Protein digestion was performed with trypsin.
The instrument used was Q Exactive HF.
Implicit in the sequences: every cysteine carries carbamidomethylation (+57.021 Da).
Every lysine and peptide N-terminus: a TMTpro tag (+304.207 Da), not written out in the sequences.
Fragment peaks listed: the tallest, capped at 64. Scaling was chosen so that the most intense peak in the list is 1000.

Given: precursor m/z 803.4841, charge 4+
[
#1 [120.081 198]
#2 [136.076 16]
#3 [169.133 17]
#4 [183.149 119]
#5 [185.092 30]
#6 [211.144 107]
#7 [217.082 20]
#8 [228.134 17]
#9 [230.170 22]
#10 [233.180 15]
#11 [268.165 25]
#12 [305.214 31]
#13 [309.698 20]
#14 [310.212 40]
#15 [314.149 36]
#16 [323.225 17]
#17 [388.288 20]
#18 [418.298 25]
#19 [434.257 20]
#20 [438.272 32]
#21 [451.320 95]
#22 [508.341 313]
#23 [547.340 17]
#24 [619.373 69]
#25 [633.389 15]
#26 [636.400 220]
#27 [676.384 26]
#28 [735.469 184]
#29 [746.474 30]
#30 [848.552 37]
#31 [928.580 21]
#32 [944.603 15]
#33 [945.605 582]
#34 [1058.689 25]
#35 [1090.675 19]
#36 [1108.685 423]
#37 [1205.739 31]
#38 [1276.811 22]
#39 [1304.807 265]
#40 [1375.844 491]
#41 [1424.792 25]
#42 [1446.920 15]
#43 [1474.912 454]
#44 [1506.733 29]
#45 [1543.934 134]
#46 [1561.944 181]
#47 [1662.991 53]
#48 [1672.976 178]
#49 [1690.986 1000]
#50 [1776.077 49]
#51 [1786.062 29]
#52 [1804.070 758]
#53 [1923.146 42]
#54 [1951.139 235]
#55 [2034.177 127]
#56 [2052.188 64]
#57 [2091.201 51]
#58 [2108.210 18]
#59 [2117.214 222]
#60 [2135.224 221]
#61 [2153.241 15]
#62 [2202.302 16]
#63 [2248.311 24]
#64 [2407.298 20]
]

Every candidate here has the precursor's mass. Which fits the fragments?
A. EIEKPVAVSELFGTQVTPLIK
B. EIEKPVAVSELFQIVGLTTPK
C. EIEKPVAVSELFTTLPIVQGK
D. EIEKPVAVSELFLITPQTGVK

C; EIEKPVAVSELFTTLPIVQGK.

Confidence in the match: near certain
Peak annotations: 120.081 imm. F | 183.149 internal-LP-CO | 211.144 internal-LP | 217.082 internal-SE | 228.134 internal-VQ | 268.165 internal-PVA | 305.214 cleaved tag | 310.212 internal-PIV | 434.257 b1 | 438.272 internal-PIVQ | 451.320 y1 | 508.341 y2 | 547.340 b2 | 619.373 y3-NH3 | 636.400 y3 | 676.384 b3 | 735.469 y4 | 848.552 y5 | 928.580 y6-NH3 | 945.605 y6 | 1058.689 y7 | 1090.675 b4-H2O | 1108.685 b4 | 1205.739 b5 | 1276.811 a6 | 1304.807 b6 | 1375.844 b7 | 1446.920 a8 | 1474.912 b8 | 1543.934 b9-H2O | 1561.944 b9 | 1662.991 a10 | 1672.976 b10-H2O | 1690.986 b10 | 1776.077 a11 | 1786.062 b11-H2O | 1804.070 b11 | 1923.146 a12 | 1951.139 b12 | 2034.177 b13-H2O | 2052.188 b13 | 2135.224 b14-H2O | 2153.241 b14 | 2248.311 b15-H2O